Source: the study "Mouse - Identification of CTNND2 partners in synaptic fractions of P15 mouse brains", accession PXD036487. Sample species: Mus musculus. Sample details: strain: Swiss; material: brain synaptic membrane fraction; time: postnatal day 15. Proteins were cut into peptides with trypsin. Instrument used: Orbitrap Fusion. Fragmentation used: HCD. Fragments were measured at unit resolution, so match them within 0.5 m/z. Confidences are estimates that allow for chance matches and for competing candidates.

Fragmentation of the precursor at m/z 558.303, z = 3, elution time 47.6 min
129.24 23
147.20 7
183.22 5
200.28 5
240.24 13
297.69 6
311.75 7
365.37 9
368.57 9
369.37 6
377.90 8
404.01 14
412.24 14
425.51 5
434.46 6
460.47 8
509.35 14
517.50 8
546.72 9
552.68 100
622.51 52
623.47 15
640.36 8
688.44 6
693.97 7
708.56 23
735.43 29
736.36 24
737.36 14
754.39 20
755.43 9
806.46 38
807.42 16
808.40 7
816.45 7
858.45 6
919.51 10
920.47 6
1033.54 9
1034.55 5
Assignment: EKGDPLNIAIDKMTK
Probability: 0.99
Other candidates: none close
Modifications: none | Calculated mass: 1671.8866 Da | Bonds covered: 7 of 14 | Protein match: Catenin alpha-2 (Ctnna2, Q61301) | Location: 357-371 | Organism: Mus musculus | Neutral mass: 1671.887 Da | Order not shown by the fragments: E1-K2, G3-D4, P5-L6, I10-T14
Peak identities:
129.24 23 unassigned
147.20 7 y_1+
183.22 5 unassigned
200.28 5 unassigned
240.24 13 b_2-H2O+
297.69 6 unassigned
311.75 7 unassigned
365.37 9 unassigned
368.57 9 y_6++ or b_7-H2O++
369.37 6 unassigned
377.90 8 b_7++
404.01 14 y_7++
412.24 14 b_4-H2O+
425.51 5 unassigned
434.46 6 b_8++
460.47 8 y_8++
509.35 14 unassigned
517.50 8 unassigned
546.72 9 unassigned
552.68 100 p-H2O+++
622.51 52 y_11++
623.47 15 unassigned
640.36 8 b_6+
688.44 6 unassigned
693.97 7 unassigned
708.56 23 y_13++
735.43 29 y_6+
736.36 24 unassigned
737.36 14 unassigned
754.39 20 b_7+
755.43 9 b_7+ 13C
806.46 38 y_7+
807.42 16 y_7+ 13C
808.40 7 unassigned
816.45 7 unassigned
858.45 6 unassigned
919.51 10 y_8+
920.47 6 unassigned
1033.54 9 y_9+
1034.55 5 unassigned